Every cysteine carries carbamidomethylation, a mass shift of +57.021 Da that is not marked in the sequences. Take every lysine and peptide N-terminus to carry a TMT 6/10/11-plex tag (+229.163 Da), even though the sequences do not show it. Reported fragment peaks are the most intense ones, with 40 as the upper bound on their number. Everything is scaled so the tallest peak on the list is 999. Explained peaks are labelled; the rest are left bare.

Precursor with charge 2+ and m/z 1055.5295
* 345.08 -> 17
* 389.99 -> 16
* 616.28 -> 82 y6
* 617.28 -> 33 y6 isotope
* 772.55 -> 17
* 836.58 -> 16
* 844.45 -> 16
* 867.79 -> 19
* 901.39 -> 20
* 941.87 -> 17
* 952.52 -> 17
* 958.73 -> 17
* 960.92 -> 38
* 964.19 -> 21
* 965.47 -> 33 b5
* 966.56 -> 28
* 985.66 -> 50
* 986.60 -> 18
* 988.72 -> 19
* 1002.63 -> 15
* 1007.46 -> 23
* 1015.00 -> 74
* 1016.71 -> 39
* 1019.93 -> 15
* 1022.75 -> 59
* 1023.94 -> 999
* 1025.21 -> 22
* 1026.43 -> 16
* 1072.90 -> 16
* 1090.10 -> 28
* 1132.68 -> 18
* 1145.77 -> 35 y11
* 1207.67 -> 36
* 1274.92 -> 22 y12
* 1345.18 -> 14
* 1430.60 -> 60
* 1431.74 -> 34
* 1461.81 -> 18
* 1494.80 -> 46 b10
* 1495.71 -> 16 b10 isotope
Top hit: CM[Oxidation]LWETSLLDAAEGIR
Match confidence: 0.90
Modifications: oxidation on M2 | Calculated mass: 2109.0438 Da | Precursor mass error: +0.3 ppm | Share of listed intensity explained: 13% | Backbone bonds with an ion: 3 of 15 | Protein match: Citrate synthase (PECAL_4P21500, A0A8J2X0B7) | Organism: Pelagomonas calceolata | Observed mass: 2109.044 Da | Order not fixed by the main ion series: C1-W4, T6-D10, A11-R16

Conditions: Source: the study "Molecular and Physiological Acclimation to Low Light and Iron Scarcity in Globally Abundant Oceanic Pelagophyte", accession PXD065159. Sample origin: Pelagomonas calceolata. The study examines how the marine pelagophyte Pelagomonas calceolata acclimates to combined iron and light limitation. Cultures grown at high or low light and iron replete, deplete, or iron-resupplied were sampled at day and night for TMT-labelled proteomics, pooled into five TMT 10-plex sets with internal reference channels and fractionated by high-pH chromatography. Conditions of this sample: strain: CCMP1756; material: cells; medium: Aquil synthetic seawater; mixed conditions: iron replete, deplete and resupply at high and low light, day and night, plus pooled reference; fraction: 9. Digested with trypsin. Acquisition details: instrument LTQ Orbitrap Velos, fragmentation CID. MS2 resolution: low (0.5 m/z tolerance).